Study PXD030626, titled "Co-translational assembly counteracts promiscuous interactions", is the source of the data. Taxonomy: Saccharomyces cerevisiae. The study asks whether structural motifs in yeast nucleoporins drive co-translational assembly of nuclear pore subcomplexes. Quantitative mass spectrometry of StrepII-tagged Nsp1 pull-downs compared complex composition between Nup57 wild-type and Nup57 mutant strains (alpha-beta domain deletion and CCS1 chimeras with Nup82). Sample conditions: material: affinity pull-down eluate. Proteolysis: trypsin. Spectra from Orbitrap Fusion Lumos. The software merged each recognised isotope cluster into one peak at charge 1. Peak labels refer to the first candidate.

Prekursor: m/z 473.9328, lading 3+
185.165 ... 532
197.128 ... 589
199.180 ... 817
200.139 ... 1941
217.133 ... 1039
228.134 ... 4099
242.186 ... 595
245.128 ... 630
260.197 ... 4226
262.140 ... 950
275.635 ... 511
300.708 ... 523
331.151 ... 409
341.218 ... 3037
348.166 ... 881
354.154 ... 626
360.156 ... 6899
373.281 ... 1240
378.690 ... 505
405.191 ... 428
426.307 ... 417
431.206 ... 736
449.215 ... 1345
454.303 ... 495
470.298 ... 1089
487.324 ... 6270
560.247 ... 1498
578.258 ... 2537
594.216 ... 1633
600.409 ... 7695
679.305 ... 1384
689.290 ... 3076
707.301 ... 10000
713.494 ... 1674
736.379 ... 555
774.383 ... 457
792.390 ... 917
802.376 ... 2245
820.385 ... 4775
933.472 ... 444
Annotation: 200.139 is int LN-28 | 228.134 is int LN | 242.186 is y2-18 | 260.197 is y2 | 300.708 is y5^2 | 341.218 is int LLN | 348.166 is b3 | 354.154 is b6^2 | 373.281 is y3 | 431.206 is b4-18 | 449.215 is b4 | 454.303 is int LLNI | 470.298 is y4-17 | 487.324 is y4 | 560.247 is b5-18 | 578.258 is b5 | 600.409 is y5 | 679.305 is a6 | 689.290 is b6-18 | 707.301 is b6 | 713.494 is y6 | 792.390 is a7 | 802.376 is b7-18 | 820.385 is b7 | 933.472 is b8
Potential peptides:
1) IN(-nh3)HTEELLNILK [0.70]